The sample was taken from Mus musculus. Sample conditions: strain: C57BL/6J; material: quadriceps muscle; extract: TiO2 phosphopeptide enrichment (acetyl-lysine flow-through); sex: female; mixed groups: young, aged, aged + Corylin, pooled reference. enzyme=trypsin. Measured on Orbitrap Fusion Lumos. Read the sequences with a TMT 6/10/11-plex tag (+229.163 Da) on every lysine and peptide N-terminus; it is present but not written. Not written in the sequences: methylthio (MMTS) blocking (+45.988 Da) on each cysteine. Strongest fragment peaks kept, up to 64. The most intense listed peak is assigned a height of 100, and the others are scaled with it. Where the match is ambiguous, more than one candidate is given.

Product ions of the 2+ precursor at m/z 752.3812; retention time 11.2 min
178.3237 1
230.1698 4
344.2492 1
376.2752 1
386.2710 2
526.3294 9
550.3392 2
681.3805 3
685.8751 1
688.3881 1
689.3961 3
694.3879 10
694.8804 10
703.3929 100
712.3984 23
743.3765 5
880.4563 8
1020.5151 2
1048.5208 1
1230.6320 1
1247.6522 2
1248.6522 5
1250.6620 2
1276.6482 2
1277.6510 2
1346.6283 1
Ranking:
#1 RGT[Phospho]GGSESSK (0.85)
Mods: phosphorylation on T3
Precursor error: -1.2 ppm
Share of listed intensity explained: 65%
Bonds covered: 4 of 9
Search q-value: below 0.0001
Observed mass: 1502.748 Da
Residues whose order the peaks leave open: G2-T3, G4-E7
Matched peaks: 230.1698 -> cleaved tag, 376.2752 -> y1+, 386.2710 -> b1+, 526.3294 -> b3-H3PO4+, 550.3392 -> y3+, 703.3929 -> prec-H3PO4++, 743.3765 -> prec-H2O++, 880.4563 -> y7+, 1020.5151 -> y9-H3PO4+